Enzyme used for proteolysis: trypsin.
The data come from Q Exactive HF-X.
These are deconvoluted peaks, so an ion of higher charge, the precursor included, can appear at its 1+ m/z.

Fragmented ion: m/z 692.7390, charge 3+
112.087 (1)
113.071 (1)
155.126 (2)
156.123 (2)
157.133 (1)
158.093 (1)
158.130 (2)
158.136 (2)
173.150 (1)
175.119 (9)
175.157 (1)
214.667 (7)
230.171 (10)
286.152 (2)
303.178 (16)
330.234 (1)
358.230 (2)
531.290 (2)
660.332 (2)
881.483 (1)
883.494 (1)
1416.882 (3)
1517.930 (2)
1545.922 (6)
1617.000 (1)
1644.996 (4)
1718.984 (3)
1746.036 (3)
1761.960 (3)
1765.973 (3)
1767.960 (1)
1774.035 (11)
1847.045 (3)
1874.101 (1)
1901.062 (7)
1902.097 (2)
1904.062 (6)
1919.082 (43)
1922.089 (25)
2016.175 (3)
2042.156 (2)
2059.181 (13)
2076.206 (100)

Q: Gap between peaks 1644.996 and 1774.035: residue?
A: The distance between the peaks is 129.039, which fits the residue mass of glutamate (E), 129.043.

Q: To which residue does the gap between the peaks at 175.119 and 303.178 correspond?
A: A gap of 128.059 fits glutamine (Q), residue mass 128.059.

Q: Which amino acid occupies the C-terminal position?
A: Arginine (R).

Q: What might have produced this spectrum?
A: {"[TMT6plex]-QSK[TMT6plex]K[TMT6plex]QEEVEQR": "near certain, 99%"}

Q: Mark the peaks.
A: 175.12 -> y1, 303.18 -> y2, 531.29 -> y4, 660.33 -> y5, 1718.98 -> y10, 358.23 -> b1, 1416.88 -> b6, 1545.92 -> b7, 1645.00 -> b8, 1774.04 -> b9, 1902.10 -> b10, 158.09 -> y1-NH3, 286.15 -> y2-NH3, 330.23 -> a1, 1517.93 -> a7, 1617.00 -> a8, 1746.04 -> a9, 1874.10 -> a10, 2076.21 -> precursor, 112.09 -> imm R-NH3, 230.17 -> tag ion